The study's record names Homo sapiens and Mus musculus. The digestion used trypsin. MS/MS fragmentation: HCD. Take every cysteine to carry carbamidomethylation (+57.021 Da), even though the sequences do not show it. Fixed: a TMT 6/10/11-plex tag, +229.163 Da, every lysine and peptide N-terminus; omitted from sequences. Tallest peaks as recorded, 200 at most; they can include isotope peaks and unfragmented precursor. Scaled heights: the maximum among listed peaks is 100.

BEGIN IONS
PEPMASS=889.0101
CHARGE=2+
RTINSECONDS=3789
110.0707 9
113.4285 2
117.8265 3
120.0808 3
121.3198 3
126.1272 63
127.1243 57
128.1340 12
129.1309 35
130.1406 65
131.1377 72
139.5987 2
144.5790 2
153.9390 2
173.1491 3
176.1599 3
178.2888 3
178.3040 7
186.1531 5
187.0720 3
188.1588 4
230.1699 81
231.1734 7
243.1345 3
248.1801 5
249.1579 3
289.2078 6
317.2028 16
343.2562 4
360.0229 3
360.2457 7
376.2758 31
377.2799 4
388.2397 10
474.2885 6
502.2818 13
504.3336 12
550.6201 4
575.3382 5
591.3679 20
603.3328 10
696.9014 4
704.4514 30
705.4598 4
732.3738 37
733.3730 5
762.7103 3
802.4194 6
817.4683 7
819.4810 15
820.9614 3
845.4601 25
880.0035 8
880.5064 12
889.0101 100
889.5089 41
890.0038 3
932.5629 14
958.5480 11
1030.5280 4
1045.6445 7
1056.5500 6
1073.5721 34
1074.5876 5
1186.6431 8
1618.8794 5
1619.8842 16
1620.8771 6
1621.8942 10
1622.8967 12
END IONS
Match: SANTEILDLSQK [confident]
Error: +1.2 ppm
Intensity explained: 86%
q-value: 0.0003
Cleavage: one end was not made by the enzyme
Stretches of unproven order: none
Annotated peaks:
889.01	prec++
230.17	cleaved tag
131.14	reporter
130.14	reporter
126.13	reporter
127.12	reporter
889.51	prec++ isotope
732.37	b5
129.13	reporter
1073.57	b8
376.28	y1
704.45	y4
845.46	b6
591.37	y3
317.20	b1
819.48	y5
932.56	y6
502.28	b3
128.13	reporter
504.33	y2
880.51	prec-NH3++
958.55	b7
603.33	b4
388.24	b2
880.00	prec-H2O++
1186.64	b9
1045.64	y7
231.17	cleaved tag isotope
817.47	a6
360.25	a2
289.21	a1
1056.55	b8-NH3
474.29	a3
575.34	a4
733.37	b5 isotope
705.46	y4 isotope
377.28	y1 isotope
890.00	prec++ 2nd isotope
243.13	internal EI